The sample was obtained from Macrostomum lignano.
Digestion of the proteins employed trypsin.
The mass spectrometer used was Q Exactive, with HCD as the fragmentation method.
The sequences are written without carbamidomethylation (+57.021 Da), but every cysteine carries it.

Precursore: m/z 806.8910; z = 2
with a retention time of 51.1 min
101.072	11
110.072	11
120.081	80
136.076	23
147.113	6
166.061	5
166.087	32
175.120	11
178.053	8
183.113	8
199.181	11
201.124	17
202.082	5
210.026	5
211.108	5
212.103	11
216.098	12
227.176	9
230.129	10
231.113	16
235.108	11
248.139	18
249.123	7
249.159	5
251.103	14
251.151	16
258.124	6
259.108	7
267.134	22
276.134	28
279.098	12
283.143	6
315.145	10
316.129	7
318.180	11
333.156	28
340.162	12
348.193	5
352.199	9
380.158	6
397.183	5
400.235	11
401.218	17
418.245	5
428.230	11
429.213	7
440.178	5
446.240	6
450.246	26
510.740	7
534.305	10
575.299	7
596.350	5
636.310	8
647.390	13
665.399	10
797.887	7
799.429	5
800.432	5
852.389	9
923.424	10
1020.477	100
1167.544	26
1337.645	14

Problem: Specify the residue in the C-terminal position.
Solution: Arginine, R.

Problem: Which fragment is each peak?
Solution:
mz,ion
175.120,y1 +R
450.246,y3 +QF
636.310,y5 +AD
852.389,y7 +SE
923.424,y8 +A
1020.477,y9 +P
510.740,y9++
1167.544,y10 +F
1337.645,y12 +GL
276.134,b2 +QF
333.156,b3 +G
446.240,b4 +L
258.124,b2-H2O
259.108,b2-NH3
315.145,b3-H2O
316.129,b3-NH3
428.230,b4-H2O
429.213,b4-NH3
575.299,b5-H2O
101.072,a1
248.139,a2
418.245,a4
797.887,prec-H2O++
318.180,internal FGL
120.081,imm. F

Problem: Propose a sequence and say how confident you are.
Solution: QFGLFPASEADQFR
ID confidence: almost certain
Runners-up: n/a

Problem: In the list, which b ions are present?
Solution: b2, b3 and b4.

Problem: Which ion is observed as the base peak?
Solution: m/z 1020.477 represents y9, namely the last 9 residues (PASEADQFR), charge 1+.

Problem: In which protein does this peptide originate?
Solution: Glutathione transferase (A0A1I8IWP2), residues 468 to 481; the same sequence is also encoded elsewhere (other genes: 3).

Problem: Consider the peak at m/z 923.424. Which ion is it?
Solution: The signal at m/z 923.424 corresponds to y8, namely the last 8 residues (ASEADQFR), charge 1+.